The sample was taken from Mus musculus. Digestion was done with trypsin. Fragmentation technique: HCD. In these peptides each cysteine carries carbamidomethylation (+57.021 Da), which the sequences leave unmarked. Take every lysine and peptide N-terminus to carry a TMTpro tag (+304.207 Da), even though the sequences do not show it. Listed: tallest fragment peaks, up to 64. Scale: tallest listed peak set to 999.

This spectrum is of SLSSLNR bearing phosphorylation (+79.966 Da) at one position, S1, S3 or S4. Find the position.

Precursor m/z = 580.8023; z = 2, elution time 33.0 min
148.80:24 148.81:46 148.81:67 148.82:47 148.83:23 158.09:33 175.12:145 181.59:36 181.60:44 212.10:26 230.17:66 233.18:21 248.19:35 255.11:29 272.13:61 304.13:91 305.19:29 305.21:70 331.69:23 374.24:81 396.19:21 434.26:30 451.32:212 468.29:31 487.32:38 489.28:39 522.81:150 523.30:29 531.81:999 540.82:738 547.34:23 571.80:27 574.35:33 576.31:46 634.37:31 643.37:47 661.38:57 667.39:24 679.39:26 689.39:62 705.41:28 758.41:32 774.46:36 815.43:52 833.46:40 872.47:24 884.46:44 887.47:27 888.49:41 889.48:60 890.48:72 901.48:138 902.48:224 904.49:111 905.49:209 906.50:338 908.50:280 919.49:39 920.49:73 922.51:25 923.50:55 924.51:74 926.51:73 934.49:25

A fit to y5 at 576.31 and y6 at 689.39 is obtained with S1 and not with S3. S1 fits y4 at 489.28, y5 at 576.31 and y6 at 689.39; the alternative, S4, fails to. Position of the modification: S1. Written out: S(ph)LSSLNR.

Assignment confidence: 0.95
Annotated peaks: 158.09: y1-NH3, 175.12: y1, 272.13: y2-NH3, 305.21: intact tag, 487.32: b2-H3PO4, 489.28: y4, 531.81: prec-H3PO4++, 571.80: prec-H2O++, 574.35: b3-H3PO4, 576.31: y5, 661.38: b4-H3PO4, 689.39: y6, 774.46: b5-H3PO4